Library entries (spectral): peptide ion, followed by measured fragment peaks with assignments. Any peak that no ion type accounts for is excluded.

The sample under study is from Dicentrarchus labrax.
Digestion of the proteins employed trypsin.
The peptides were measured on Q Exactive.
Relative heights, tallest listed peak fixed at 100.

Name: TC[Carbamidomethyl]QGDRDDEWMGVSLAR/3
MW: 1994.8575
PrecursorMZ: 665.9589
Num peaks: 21
158.092 7 y1-NH3
159.092 59 W immonium
173.128 6 internal SL-CO
175.119 32 y1
201.123 8 internal SL
229.129 5 y2-NH3
262.085 13 b2
359.241 5 y3
446.272 25 y4
545.341 18 y5
602.362 100 y6
717.843 5 y12++
733.402 48 y7
859.388 9 y15-NH3++
859.892 11 y15-NH3++ 13C
867.897 19 y15++
919.478 9 y8
948.347 9 b8
1049.398 5 a9
1077.390 37 b9
1263.479 15 b10
Confidence: 99%